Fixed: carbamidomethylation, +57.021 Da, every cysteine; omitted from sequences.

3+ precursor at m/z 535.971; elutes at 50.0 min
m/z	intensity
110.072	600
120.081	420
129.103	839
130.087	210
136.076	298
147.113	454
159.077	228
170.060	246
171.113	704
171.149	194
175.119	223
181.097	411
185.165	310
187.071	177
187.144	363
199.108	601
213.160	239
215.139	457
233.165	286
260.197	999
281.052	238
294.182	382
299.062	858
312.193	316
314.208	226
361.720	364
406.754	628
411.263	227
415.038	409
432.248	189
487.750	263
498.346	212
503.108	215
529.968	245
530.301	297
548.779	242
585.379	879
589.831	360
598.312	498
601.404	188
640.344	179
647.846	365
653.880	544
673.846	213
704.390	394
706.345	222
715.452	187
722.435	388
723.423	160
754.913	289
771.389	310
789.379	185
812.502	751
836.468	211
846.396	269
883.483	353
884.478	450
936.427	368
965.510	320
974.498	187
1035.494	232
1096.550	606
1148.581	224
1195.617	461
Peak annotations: immonium H = 110.072 | a2 = 159.077 | y1 = 175.119 | b2 = 187.071 | internal SLL = 314.208 | y6++ = 361.720 | internal SLLP = 411.263 | y4 = 498.346 | precursor-H2O+++ = 529.968 | precursor-NH3+++ = 530.301 | y5 = 585.379 | y10++ = 589.831 | y11++ = 653.880 | y6 = 722.435 | b7 = 771.389 | b8 = 884.478
Best candidate: DALKDEVLHSLLPR
Reliability: 0.99
Monoisotopic mass: 1604.8886 Da; Share of listed intensity explained: 25%; Backbone bonds with an ion: 8 of 13; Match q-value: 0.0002; Order taken from the database: D1-A2, D5-V7, L11-P13

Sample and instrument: The sample was digested using trypsin. Fragment spectra were generated by HCD and measured on Orbitrap Fusion Lumos.